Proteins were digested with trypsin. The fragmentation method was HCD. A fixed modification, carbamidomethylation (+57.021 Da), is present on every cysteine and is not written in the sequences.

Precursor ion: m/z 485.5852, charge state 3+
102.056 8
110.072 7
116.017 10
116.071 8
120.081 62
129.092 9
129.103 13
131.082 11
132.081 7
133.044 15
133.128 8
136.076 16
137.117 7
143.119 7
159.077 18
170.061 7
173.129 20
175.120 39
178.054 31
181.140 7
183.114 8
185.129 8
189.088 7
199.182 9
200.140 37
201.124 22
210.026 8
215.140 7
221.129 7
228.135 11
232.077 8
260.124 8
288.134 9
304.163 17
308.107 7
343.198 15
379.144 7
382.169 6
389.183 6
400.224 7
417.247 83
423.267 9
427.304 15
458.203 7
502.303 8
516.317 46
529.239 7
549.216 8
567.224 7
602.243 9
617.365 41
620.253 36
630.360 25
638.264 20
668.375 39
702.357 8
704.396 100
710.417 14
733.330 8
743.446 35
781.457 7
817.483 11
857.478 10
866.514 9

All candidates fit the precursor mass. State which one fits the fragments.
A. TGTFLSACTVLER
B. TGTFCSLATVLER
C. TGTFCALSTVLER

C
Matched b and y ion counts: 7 for A, 8 for B and 11 for C.

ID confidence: near certain
Assignments: immonium E at 102.056, immonium F at 120.081, a2 at 131.082, immonium C(cam) at 133.044, b2 at 159.077, int(LS-CO) at 173.129, y1 at 175.120, int(LS-H2O) at 183.114, int(AL) at 185.129, int(ST) at 189.088, int(LS) at 201.124, int(CA) at 232.077, b3 at 260.124, y2 at 304.163, int(FC) at 308.107, int(FCA) at 379.144, b4-H2O at 389.183, y3-NH3 at 400.224, y3 at 417.247, y4 at 516.317, b5-H2O at 549.216, b5 at 567.224, y5 at 617.365, b6-H2O at 620.253, b6 at 638.264, y6 at 704.396, b7-H2O at 733.330, y7 at 817.483